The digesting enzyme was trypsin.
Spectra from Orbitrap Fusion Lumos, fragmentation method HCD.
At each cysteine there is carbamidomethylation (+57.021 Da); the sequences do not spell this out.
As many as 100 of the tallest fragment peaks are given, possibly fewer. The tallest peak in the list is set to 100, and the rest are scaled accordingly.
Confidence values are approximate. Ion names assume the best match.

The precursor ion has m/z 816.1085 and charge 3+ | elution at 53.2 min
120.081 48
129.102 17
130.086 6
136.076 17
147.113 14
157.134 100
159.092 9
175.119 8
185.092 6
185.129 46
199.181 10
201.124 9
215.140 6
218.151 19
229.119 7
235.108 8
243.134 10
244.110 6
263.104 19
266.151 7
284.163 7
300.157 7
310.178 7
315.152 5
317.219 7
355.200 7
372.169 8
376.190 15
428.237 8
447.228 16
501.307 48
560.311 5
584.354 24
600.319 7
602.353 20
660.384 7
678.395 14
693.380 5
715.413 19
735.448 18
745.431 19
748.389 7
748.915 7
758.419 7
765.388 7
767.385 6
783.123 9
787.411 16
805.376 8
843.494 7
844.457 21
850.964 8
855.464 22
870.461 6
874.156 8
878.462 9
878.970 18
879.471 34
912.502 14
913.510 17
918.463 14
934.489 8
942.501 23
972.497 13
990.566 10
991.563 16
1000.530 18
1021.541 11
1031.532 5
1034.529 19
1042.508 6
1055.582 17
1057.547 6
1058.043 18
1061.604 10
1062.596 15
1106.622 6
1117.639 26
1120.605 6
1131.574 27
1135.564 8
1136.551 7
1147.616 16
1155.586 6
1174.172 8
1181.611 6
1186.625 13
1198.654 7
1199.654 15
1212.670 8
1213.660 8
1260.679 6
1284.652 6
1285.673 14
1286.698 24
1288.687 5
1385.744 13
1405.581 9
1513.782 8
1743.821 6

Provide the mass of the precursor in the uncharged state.
Multiplying (m/z − 1.00728) by 3 gives a neutral mass of 2445.304 Da.

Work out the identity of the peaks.
175.12: y1; 758.42: y5; 855.46: y6; 428.24: y6++; 942.50: y7; 1055.58: y8; 1186.63: y9; 934.49: y16++; 678.40: b6; 1034.53: b10; 1147.62: b11; 660.38: b6-H2O; 199.18: a2; 266.15: int VPS-H2O; 284.16: int VPS; 120.08: F immonium; 159.09: W immonium

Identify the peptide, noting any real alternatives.
ILNHTVPSGDLLMLSPFWLHR [almost certain, 99%]
Probably mixed in: AIFDLEGWQVSHAFQITPSVAK (3+), giving 147.11: y1; 185.13: b2; 218.15: y2; 317.22: y3; 447.23: b4; 501.31: y5; 560.31: b5; 602.35: y6; 843.49: y8; 990.57: y9; 1061.60: y10; 1198.65: y11